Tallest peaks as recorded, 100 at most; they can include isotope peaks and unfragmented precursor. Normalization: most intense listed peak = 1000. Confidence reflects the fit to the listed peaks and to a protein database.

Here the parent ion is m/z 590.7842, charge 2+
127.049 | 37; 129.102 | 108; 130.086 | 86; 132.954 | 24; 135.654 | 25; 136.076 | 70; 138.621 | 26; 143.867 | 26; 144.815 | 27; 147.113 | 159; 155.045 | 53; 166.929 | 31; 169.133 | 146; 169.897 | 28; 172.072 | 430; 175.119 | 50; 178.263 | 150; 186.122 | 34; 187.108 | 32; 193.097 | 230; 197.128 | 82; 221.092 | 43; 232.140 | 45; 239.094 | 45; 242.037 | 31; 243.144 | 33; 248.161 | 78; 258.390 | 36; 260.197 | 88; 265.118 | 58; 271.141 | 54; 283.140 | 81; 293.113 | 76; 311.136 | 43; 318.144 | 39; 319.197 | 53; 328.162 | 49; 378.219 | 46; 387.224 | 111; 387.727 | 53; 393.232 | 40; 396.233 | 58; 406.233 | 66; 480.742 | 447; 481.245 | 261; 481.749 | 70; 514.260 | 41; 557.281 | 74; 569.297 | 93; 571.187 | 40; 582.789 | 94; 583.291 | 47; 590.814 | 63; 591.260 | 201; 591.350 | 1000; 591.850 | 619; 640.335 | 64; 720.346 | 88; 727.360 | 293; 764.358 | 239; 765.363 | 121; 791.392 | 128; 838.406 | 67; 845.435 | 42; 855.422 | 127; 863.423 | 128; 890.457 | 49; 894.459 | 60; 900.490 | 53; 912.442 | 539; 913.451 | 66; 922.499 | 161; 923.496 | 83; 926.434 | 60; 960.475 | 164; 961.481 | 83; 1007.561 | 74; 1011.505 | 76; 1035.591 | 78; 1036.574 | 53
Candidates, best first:
1. GYPVYSHTEK - very strong, 98%
Mods: none
Calculated monoisotopic mass: 1179.5560 Da
Mass error: -1.9 ppm
Intensity explained: 25%
Bond coverage: 5 of 9
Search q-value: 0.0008
From protein: Glycine N-acyltransferase (Glyat, Q91XE0)
Protein positions: 258-267
What each peak is:
129.10  y1-H2O
130.09  y1-NH3
136.08  Y immonium
147.11  y1
193.10  a2
221.09  b2
318.14  b3
480.74  y8^2
481.25  y8^2 13C
481.75  y8^2 13C2
514.26  y4
764.36  y6
765.36  y6 13C
863.42  y7
960.48  y8
961.48  y8 13C

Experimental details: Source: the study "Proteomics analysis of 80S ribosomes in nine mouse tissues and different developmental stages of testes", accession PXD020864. The specimen is from Mus musculus. Conditions of this sample: material: liver; time: adult; extract: 80S ribosome (monosome) proteins. Digest: trypsin. Acquisition details: instrument Orbitrap Fusion Lumos, fragmentation HCD.